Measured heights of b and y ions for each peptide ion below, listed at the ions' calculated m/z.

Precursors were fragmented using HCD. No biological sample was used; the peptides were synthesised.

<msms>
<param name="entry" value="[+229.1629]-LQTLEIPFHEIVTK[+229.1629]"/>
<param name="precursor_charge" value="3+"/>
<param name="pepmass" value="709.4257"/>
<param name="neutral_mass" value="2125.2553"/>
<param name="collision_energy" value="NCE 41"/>
<mz_array>814.487 477.323 927.571 576.392 689.476 572.361 685.445 376.276 818.518 471.313 343.254 1171.692 955.577 719.401 654.879 1024.624 1199.699 1102.646 600.353</mz_array>
<intensity_array>100 47 44 43 36 30 28 25 25 16 11 10 6 5 4 4 3 2 1</intensity_array>
<annotation>"b5" "y2" "b6" "y3" "y4" "b3" "b4" "y1" "y5" "b2" "b1" "b8" "y6" "b10²⁺" "b9²⁺" "b7" "y8" "y7" "y8²⁺"</annotation>
</msms>

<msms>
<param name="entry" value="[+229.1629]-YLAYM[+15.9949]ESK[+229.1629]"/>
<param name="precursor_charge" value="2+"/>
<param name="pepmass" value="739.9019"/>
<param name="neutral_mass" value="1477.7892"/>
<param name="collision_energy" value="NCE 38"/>
<mz_array>393.234 577.355 506.318 463.308 740.418 376.276 592.350 739.386 973.486 887.453 902.449 1086.570 1016.496 1103.528</mz_array>
<intensity_array>100 66 64 42 42 27 21 6 3 2 2 2 1 1</intensity_array>
<annotation>"b1" "b3" "b2" "y2" "b4" "y1" "y3" "y4" "y6" "b5" "y5" "y7" "b6" "b7"</annotation>
</msms>

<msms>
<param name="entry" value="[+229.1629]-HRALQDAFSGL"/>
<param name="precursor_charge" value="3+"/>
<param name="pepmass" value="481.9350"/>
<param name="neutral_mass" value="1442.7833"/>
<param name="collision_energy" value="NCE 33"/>
<mz_array>475.772 511.291 584.825 656.852 132.102 628.341 189.123 276.155 418.259 1021.574 367.229 950.537 354.229</mz_array>
<intensity_array>100 85 54 43 37 32 31 7 5 4 3 3 1</intensity_array>
<annotation>"b6²⁺" "b7²⁺" "b8²⁺" "b10²⁺" "y1" "b9²⁺" "y2" "y3" "b5²⁺" "b7" "b1" "b6" "b4²⁺"</annotation>
</msms>

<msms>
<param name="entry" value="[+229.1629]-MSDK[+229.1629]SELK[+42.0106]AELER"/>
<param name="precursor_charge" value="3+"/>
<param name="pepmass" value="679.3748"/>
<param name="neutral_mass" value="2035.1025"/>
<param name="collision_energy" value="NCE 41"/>
<mz_array>175.119 563.270 568.805 710.400 417.246 737.427 625.347 361.211 745.918 810.439 617.325 900.515 787.431 1116.589 448.243 931.503 304.162 504.283 460.767 546.288 838.457 1029.557 794.941 1136.602</mz_array>
<intensity_array>100 44 41 41 33 24 23 19 17 17 15 15 12 9 8 8 7 7 6 6 6 5 2 2</intensity_array>
<annotation>"y1" "b3" "b6²⁺" "b8²⁺" "y3" "y10²⁺" "b7²⁺" "b1" "b9²⁺" "b10²⁺" "y5" "y7" "y6" "y9" "b2" "b12²⁺" "y2" "b5²⁺" "b4²⁺" "y4" "y12²⁺" "y8" "y11²⁺" "b6"</annotation>
</msms>

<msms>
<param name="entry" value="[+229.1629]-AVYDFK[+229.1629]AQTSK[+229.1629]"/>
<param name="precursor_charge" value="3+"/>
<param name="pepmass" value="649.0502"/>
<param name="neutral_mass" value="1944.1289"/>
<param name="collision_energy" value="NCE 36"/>
<mz_array>634.392 678.366 773.438 301.207 822.972 400.276 591.850 763.451 564.355 691.398 627.368 691.906 692.414 463.308 376.276 560.858 563.339 741.922 825.434 785.438 1382.804</mz_array>
<intensity_array>100 53 26 24 19 18 18 18 16 15 14 14 14 10 9 7 7 4 4 3 1</intensity_array>
<annotation>"y7²⁺" "b4" "y9²⁺" "b1" "y10²⁺" "b2" "b6²⁺" "y5" "y3" "b8²⁺" "b7²⁺" "y8²⁺" "y4" "y2" "y1" "y6²⁺" "b3" "b9²⁺" "b5" "b10²⁺" "y8"</annotation>
</msms>

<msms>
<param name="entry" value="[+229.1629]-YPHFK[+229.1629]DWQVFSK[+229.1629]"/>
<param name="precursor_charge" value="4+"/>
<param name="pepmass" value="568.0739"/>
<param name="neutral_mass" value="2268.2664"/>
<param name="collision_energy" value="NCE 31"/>
<mz_array>520.950 610.376 463.308 416.238 553.973 709.445 623.853 478.264 780.922 376.276 716.893 314.176 830.456 393.234 512.295 837.503 377.895 627.345 305.692 602.996 748.437 821.971 490.286 1023.582 566.339 594.003 626.354 387.710 632.007 1138.609</mz_array>
<intensity_array>100 70 51 40 38 31 22 21 21 14 13 11 9 8 8 7 6 6 5 5 5 5 4 4 3 3 3 2 2 1</intensity_array>
<annotation>"b8³⁺" "y3" "y2" "b6³⁺" "b9³⁺" "y4" "b6²⁺" "b7³⁺" "b8²⁺" "y1" "b7²⁺" "b3²⁺" "b9²⁺" "b1" "y6²⁺" "y5" "b5³⁺" "b3" "y3²⁺" "b10³⁺" "y8²⁺" "y9²⁺" "b2" "y6" "b5²⁺" "y10³⁺" "y11³⁺" "b4²⁺" "b11³⁺" "y7"</annotation>
</msms>

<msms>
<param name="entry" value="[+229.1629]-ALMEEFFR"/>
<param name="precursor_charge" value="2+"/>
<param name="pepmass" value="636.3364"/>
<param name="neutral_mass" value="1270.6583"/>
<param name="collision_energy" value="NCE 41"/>
<mz_array>803.417 175.119 674.374 414.291 301.207 545.332 469.256 598.298 971.466 950.485 858.381 322.187 727.341</mz_array>
<intensity_array>100 89 80 56 55 50 39 32 21 19 17 14 9</intensity_array>
<annotation>"b5" "y1" "b4" "b2" "b1" "b3" "y3" "y4" "y7" "b6" "y6" "y2" "y5"</annotation>
</msms>

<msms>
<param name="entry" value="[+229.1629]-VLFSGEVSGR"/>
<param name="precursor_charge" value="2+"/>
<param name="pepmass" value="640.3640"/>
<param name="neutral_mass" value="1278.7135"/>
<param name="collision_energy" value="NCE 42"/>
<mz_array>329.239 442.323 175.119 418.241 862.487 951.489 733.445 589.391 838.405 691.337 319.172 676.423 232.140 604.305 961.556 547.283 1048.588</mz_array>
<intensity_array>100 55 54 45 43 37 24 23 23 20 17 14 13 11 5 4 2</intensity_array>
<annotation>"b1" "b2" "y1" "y4" "b6" "y9" "b5" "b3" "y8" "y7" "y3" "b4" "y2" "y6" "b7" "y5" "b8"</annotation>
</msms>

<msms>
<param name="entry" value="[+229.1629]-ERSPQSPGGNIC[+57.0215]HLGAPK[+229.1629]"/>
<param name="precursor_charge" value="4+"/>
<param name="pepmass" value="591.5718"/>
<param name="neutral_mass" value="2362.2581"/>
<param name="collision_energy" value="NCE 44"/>
<mz_array>620.318 473.328 601.387 376.276 563.296 676.869 1239.628 457.748 534.785 714.471 414.232 544.366 756.875 914.489 359.213 258.161 506.284 515.314 827.457 1125.585 237.168 699.399 851.530</mz_array>
<intensity_array>100 72 31 27 20 12 12 11 9 9 6 6 6 6 4 3 3 3 3 3 2 2 2</intensity_array>
<annotation>"b10²⁺" "y2" "y4" "y1" "b9²⁺" "y11²⁺" "b10" "b6²⁺" "b8²⁺" "y5" "b5²⁺" "y3" "b12²⁺" "b6" "b1" "b2²⁺" "y7²⁺" "b2" "b5" "b9" "y2²⁺" "b4" "y6"</annotation>
</msms>

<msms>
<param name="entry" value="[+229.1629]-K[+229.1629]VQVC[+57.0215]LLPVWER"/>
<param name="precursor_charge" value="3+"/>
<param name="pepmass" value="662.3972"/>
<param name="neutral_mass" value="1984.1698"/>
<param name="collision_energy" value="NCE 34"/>
<mz_array>650.415 593.873 407.781 537.331 686.362 175.119 457.315 343.752 294.218 748.475 799.446 912.530 1072.561 343.685 490.241 587.428 686.497 1171.629 814.555 906.036 304.162 589.309 698.941 1186.738 400.227 1398.756</mz_array>
<intensity_array>100 84 83 83 78 62 33 22 16 16 16 12 11 9 9 7 6 6 5 5 4 4 3 3 2 2</intensity_array>
<annotation>"b7²⁺" "b6²⁺" "b3²⁺" "b5²⁺" "y5" "y1" "b4²⁺" "b2²⁺" "b1²⁺" "b9²⁺" "y6" "y7" "y8" "y5²⁺" "y3" "b1" "b2" "y9" "b3" "b11²⁺" "y2" "y4" "b8²⁺" "b6" "y6²⁺" "y11"</annotation>
</msms>

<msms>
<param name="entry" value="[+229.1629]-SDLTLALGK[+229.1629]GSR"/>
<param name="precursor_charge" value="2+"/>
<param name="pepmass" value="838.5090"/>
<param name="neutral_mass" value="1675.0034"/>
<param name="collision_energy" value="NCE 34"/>
<mz_array>830.482 432.229 622.898 1244.789 646.361 545.313 759.445 175.119 917.573 733.452 1030.657 1131.705 317.202 846.536 943.566 751.453 1501.899 1359.816 262.151 319.172 679.426 680.411 1000.588 566.356 707.937 676.430</mz_array>
<intensity_array>100 96 58 30 27 25 25 24 24 19 18 17 16 16 13 10 10 7 6 5 5 4 4 3 3 2</intensity_array>
<annotation>"b6" "b2" "y10²⁺" "y10" "b4" "b3" "b5" "y1" "y7" "y5" "y8" "y9" "b1" "y6" "b7" "b11²⁺" "b11" "y11" "y2" "y3" "b9²⁺" "y11²⁺" "b8" "y9²⁺" "b10²⁺" "y4"</annotation>
</msms>

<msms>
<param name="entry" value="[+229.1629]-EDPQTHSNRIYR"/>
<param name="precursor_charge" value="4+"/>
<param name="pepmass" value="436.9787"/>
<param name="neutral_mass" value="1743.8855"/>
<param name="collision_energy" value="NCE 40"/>
<mz_array>474.240 359.213 473.254 175.119 523.778 404.725 338.182 571.292 587.807 451.266 315.839 361.209 699.351 636.334</mz_array>
<intensity_array>100 24 20 18 18 17 6 6 6 5 4 2 2 1</intensity_array>
<annotation>"b2" "b1" "y7²⁺" "y1" "y8²⁺" "y6²⁺" "y2" "b3" "y9²⁺" "y3" "y7³⁺" "y5²⁺" "b4" "y10²⁺"</annotation>
</msms>

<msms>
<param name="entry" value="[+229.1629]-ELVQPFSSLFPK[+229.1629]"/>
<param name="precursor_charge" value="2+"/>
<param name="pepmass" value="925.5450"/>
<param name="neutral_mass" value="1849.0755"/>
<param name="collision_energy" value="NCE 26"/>
<mz_array>473.328 699.424 1151.666 1377.762 571.365 1378.793 472.297 1279.725 620.397 1230.693 359.213 907.545 943.545 820.513 1030.577 733.481 1117.609 1491.877 376.276 1054.613 576.337 640.366 746.442 796.477</mz_array>
<intensity_array>100 100 85 49 47 32 25 25 24 17 15 10 9 7 7 6 6 6 4 3 2 2 2 1</intensity_array>
<annotation>"y2" "b4" "y8" "b10" "b3" "y10" "b2" "y9" "y3" "b9" "b1" "y6" "b6" "y5" "b7" "y4" "b8" "y11" "y1" "y7" "y8²⁺" "y9²⁺" "y11²⁺" "b5"</annotation>
</msms>